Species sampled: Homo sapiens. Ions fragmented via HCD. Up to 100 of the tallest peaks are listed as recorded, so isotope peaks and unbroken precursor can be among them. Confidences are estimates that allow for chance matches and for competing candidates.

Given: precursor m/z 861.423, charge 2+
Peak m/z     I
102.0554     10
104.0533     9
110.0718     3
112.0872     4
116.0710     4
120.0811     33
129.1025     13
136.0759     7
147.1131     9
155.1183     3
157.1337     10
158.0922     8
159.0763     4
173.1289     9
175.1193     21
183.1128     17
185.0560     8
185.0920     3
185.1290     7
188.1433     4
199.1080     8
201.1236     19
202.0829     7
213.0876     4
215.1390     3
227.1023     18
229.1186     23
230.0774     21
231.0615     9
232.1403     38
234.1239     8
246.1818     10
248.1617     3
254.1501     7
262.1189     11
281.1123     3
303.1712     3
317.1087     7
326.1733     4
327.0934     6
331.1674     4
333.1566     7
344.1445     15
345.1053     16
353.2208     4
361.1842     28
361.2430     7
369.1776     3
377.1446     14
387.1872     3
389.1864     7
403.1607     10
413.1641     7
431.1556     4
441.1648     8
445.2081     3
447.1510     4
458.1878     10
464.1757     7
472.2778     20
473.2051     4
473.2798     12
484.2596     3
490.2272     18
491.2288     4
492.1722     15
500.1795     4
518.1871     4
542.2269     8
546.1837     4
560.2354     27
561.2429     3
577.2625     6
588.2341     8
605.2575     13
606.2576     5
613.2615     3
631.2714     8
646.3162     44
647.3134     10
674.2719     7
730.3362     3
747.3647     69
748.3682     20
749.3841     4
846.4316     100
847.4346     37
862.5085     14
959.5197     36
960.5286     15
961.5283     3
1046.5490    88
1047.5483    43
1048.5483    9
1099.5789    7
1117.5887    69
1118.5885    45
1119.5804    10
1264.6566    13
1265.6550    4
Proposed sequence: LDDNFASIVTGVEQ[+0.9840]GR
Confidence: 99%
Monoisotopic mass: 1720.8268 Da; Bonds covered: 13 of 15; Protein: Potassium-transporting ATPase alpha chain 1 (ATP4A, P20648); Location: 762-777; Measured neutral mass: 1720.831 Da; Order taken from the database: L1-D2, G11-V12
Annotation: 846.43 = y8 | 1046.55 = y10 | 1117.59 = y11 | 747.36 = y7 | 1118.59 = y11 13C | 646.32 = y6 | 1047.55 = y10 13C | 232.14 = y2 | 847.43 = y8 13C | 959.52 = y9 | 120.08 = Imm-F | 361.18 = y3 | 229.12 = b2 | 175.12 = y1 | 230.08 = DN internal | 748.37 = y7 13C | 201.12 = a2 | 490.23 = y4 | 345.11 = DDN internal | 960.53 = y9 13C | 344.14 = b3 | 492.17 = DDNF internal | 377.14 = DNF internal | 1264.66 = y12 | 605.26 = b5 | 262.12 = NF internal | 647.31 = y6 13C | 458.19 = b4 | 102.06 = Imm-E | 1048.55 = y10 13C2 | 231.06 = DD internal | 441.16 = b4-17 | 588.23 = b5-17 | 234.12 = NF-28 internal | 158.09 = y1-17 | 202.08 = DN-28 internal | 333.16 = NFA internal | 1099.58 = y11-18 | 577.26 = a5 | 606.26 = b5 13C | 112.09 = Imm-R-17 | 1265.66 = y12 13C | 159.08 = AS internal | 473.21 = y4-17 | 491.23 = y4 13C | 730.34 = y7-17 | 387.19 = TGVE internal | 961.53 = y9 13C2